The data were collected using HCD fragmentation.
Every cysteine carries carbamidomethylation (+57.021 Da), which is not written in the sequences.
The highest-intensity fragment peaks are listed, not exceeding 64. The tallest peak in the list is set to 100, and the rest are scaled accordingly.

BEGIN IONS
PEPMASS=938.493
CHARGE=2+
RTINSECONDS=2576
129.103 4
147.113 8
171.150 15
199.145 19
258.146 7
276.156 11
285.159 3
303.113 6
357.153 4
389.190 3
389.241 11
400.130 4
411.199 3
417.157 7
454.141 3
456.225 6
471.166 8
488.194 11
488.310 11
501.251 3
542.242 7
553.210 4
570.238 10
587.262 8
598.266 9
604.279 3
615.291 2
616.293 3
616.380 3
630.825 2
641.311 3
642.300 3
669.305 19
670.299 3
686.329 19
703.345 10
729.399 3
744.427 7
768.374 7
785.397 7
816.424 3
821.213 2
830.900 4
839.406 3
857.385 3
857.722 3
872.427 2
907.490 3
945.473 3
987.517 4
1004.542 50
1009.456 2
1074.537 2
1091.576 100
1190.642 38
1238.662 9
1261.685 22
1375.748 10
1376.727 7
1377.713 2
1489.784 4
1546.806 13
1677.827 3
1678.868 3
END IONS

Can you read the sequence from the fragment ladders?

The neutral mass calculated from the precursor m/z 938.493 and charge 2+ is 1874.971 Da.

Stepping through the y ions from the C-terminus, beginning from water plus a proton (19.018):
y1 147.113: +128.095 = K
y2 276.156: +129.043 = E
y3 389.241: +113.085 = L/I
y4 488.310: +99.069 = V
y6 744.427: +256.117 = a mass that would fit Q + Q
y7 907.490: +163.063 = Y
y8 1004.542: +97.052 = P
y9 1091.576: +87.034 = S
y10 1190.642: +99.066 = V
y11 1261.685: +71.043 = A
y13 1489.784: +228.099 = perhaps D + L/I, or E + V, or M + P, or N + N (order unknown)
y14 1546.806: +57.022 = G
y15 1677.827: +131.021 = M
Spacing between the final y ion and MH+: 198.15 = a mass that would fit V + V

Start at 1.007 (a proton) and follow the b series from the N-terminus:
b2 199.145: +198.138 = a mass that would fit V + V
b? 501.251: +302.106 = residues left unassigned
b? 615.291: +114.040 = N
b? 686.329: +71.038 = A
b? 785.397: +99.068 = V
b? 872.427: +87.030 = S

Joining the ladders at b 501.251 and y 1489.784: 114.05 = N

These singly charged ions give only part of the sequence: <gap 198.138>MGNNAVSPY<gap 256.117>VLEK. L = Leu or Ile.

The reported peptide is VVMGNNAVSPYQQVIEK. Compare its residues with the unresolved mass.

198.138: VV, 198.137 by calculation
256.117: QQ, 256.117 by calculation
Its calculated mass is 1874.956 Da, and the precursor gives 1874.971.

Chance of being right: 0.99
Annotated peaks: y1-H2O 129.103, y1 147.113, a2 171.150, b2 199.145, y2-H2O 258.146, y2 276.156, internal-NAV 285.159, internal-MGN 303.113, internal-GNNA 357.153, y3 389.241, internal-MGNN 417.157, y4 488.310, b5 501.251, b6-NH3 598.266, b6 615.291, b7-NH3 669.305, b7 686.329, internal-PYQQVI 729.399, y6 744.427, b8-NH3 768.374, b8 785.397, y15-NH3(2+) 830.900, b9 872.427, y7 907.490, y8-NH3 987.517, y8 1004.542, y9-NH3 1074.537, y9 1091.576, y10 1190.642, y11 1261.685, y13 1489.784, y14 1546.806, y15 1677.827